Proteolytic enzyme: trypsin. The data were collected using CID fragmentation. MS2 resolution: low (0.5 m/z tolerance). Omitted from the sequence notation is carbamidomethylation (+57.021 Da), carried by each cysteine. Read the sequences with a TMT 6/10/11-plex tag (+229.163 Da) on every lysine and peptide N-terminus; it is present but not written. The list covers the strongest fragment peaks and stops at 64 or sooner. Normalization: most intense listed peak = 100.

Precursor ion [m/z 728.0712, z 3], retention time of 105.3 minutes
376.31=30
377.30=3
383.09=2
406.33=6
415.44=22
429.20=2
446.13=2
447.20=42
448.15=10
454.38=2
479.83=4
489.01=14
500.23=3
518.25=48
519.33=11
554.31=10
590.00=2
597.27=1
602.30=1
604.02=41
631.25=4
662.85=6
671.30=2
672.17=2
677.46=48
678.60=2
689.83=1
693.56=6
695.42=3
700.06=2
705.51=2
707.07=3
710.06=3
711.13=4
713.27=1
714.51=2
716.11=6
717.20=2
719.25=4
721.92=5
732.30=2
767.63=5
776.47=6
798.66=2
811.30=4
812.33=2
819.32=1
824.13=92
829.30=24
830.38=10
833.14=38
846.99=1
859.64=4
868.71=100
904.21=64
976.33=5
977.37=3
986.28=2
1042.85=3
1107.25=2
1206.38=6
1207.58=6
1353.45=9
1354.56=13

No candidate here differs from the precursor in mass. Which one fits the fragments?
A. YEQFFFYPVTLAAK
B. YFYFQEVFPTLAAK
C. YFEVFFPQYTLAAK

Choose B, YFYFQEVFPTLAAK. Per candidate, the matched b and y ions number 6 for A, 12 for B and 6 for C.

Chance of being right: 99%
Peak annotations:
376.31 y1
447.20 y2
518.25 y3
631.25 y4
829.30 y6
415.44 y6(2+)
976.33 y7
489.01 y7(2+)
1107.25 b6
554.31 b6(2+)
1206.38 b7
604.02 b7(2+)
1353.45 b8
677.46 b8(2+)
776.47 b10(2+)
833.14 b11(2+)
868.71 b12(2+)
904.21 b13(2+)
429.20 y2-18
500.23 y3-18
811.30 y6-18
479.83 y7-18(2+)
824.13 b11-18(2+)
377.30 y1 iso1
448.15 y2 iso1
519.33 y3 iso1
812.33 y6-18 iso1
830.38 y6 iso1
977.37 y7 iso1